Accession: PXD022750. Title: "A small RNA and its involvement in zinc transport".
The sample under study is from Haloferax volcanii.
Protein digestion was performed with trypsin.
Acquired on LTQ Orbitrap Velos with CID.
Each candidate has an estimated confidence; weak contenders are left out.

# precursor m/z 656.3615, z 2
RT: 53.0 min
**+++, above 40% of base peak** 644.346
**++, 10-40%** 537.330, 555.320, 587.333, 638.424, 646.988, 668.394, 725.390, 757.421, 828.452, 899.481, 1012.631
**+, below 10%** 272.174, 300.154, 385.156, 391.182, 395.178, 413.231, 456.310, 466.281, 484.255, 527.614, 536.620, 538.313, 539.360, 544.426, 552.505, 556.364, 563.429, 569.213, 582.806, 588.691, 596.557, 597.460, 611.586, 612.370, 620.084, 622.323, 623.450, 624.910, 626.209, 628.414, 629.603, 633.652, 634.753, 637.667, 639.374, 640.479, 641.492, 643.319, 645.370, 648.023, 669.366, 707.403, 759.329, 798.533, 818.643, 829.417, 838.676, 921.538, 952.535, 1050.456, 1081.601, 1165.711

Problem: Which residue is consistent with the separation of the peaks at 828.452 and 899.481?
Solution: Gap: 71.029 | Match: alanine (A) | Residue mass: 71.037

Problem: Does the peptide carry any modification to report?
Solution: No, there is none to report.

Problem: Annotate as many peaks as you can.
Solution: 391.182 [y3 +EDK], 644.346 [y6 +GPV], 757.421 [y7 +L], 828.452 [y8 +A], 899.481 [y9 +A], 300.154 [b3 +EAV], 413.231 [b4 +L], 555.320 [b6 +AA], 668.394 [b7 +L], 725.390 [b8 +G], 921.538 [b10 +PV], 466.281 [b5-H2O], 707.403 [b8-H2O]

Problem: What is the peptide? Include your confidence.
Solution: EAVLAALGPVEDK
Est. probability: 99%

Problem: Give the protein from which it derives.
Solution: Class I SAM-dependent methyltransferase (JK351_13645, A0A8T5D0E9), residues 37 to 49 (other genes whose proteins hold it: 1).

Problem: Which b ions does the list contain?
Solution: b3, b4, b6, b7, b8 and b10.